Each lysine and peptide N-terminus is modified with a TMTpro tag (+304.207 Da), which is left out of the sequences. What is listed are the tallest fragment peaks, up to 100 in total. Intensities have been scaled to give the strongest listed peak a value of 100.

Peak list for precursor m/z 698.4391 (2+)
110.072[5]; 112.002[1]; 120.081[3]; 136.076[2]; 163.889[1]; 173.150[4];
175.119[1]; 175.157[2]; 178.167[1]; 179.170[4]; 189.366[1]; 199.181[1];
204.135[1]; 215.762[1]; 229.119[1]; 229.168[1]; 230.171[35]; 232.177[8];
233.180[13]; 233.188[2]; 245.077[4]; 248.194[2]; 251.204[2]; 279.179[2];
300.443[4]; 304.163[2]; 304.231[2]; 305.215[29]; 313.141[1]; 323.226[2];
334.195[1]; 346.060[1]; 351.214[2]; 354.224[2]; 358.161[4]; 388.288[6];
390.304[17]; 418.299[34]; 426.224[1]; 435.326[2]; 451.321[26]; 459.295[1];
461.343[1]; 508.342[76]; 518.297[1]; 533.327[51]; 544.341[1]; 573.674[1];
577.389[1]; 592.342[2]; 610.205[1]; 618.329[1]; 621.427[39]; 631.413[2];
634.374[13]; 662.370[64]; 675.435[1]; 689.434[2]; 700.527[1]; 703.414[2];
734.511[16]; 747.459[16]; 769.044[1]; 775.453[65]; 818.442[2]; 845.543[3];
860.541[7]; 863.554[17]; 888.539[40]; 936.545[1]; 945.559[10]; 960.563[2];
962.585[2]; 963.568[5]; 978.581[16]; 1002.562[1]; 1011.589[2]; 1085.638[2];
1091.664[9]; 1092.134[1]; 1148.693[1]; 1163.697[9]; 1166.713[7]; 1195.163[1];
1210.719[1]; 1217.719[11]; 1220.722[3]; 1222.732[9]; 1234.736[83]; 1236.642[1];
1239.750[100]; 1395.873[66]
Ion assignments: 508.342 is y2 | 1395.873 is p | 775.453 is b4 | 662.370 is b3 | 533.327 is b2 | 888.539 is b5 | 621.427 is y3 | 418.299 is b1 | 305.215 is intact tag | 451.321 is y1 | 863.554 is y5 | 390.304 is a1 | 747.459 is a4 | 734.511 is y4 | 978.581 is y6 | 634.374 is a3 | 945.559 is b6 | 860.541 is a5 | 245.077 is int. DE | 358.161 is int. DEL | 845.543 is y5-H2O | 689.434 is p-H2O^2 | 960.563 is y6-H2O
Candidate sequences:
1. LDELLGK, low
2. IDELLGK, low
The sequence fits with Ile and with Leu.
Measured neutral mass: 1394.864 Da

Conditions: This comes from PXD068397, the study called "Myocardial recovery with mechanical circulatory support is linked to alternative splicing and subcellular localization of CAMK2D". Taxon: Homo sapiens. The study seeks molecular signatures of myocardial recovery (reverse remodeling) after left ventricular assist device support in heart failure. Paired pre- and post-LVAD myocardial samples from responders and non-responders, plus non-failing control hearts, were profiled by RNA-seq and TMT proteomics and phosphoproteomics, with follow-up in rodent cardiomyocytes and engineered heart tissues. Digested with trypsin. Mass spectrometer: Q Exactive HF-X. Where isotope peaks gave a fragment's charge, it was converted to its singly charged m/z.